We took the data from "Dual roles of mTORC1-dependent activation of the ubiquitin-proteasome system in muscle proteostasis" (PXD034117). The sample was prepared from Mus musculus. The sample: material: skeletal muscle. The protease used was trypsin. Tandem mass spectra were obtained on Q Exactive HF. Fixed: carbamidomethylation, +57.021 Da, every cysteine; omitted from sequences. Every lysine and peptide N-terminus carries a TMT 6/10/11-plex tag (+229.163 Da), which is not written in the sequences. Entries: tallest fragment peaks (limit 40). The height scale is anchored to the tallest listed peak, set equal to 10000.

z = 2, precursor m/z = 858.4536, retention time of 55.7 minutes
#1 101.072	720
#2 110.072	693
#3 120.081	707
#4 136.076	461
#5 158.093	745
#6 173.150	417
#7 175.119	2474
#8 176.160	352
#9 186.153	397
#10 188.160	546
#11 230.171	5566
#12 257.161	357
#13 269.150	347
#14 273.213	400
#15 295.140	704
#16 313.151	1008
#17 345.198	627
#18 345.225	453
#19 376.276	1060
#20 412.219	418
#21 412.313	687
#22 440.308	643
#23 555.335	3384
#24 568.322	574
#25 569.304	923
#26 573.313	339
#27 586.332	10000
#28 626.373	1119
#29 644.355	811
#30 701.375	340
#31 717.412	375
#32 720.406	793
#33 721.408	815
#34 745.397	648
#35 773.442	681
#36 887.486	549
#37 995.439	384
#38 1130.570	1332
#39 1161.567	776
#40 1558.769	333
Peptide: PLDAFNQDPSQVR (99%)
Modified residues: only the fixed ones; Formula: C72[13C]4H119N20[15N]O24; Mass error: +5.0 ppm; Share of listed intensity explained: 76%; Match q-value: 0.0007; Species: Mus musculus; Neutral mass: 1714.893 Da; Residues the ladder does not order: P1-L2, Q7-D8, P9-V12
Fragment ions:
#1 101.072	720 [imm(Q)]
#2 110.072	693 [?]
#3 120.081	707 [imm(F)]
#4 136.076	461 [?]
#5 158.093	745 [y1-NH3]
#6 173.150	417 [?]
#7 175.119	2474 [y1]
#8 176.160	352 [?]
#9 186.153	397 [?]
#10 188.160	546 [?]
#11 230.171	5566 [cleaved tag]
#12 257.161	357 [y2-NH3]
#13 269.150	347 [?]
#14 273.213	400 [?]
#15 295.140	704 [int PSQ-H2O]
#16 313.151	1008 [int PSQ]
#17 345.198	627 [?]
#18 345.225	453 [?]
#19 376.276	1060 [?]
#20 412.219	418 [int PSQV]
#21 412.313	687 [a2]
#22 440.308	643 [b2]
#23 555.335	3384 [b3]
#24 568.322	574 [y5-H2O]
#25 569.304	923 [y5-NH3]
#26 573.313	339 [?]
#27 586.332	10000 [y5]
#28 626.373	1119 [b4]
#29 644.355	811 [?]
#30 701.375	340 [?]
#31 717.412	375 [?]
#32 720.406	793 [?]
#33 721.408	815 [?]
#34 745.397	648 [?]
#35 773.442	681 [b5]
#36 887.486	549 [b6]
#37 995.439	384 [?]
#38 1130.570	1332 [b8]
#39 1161.567	776 [y10]
#40 1558.769	333 [?]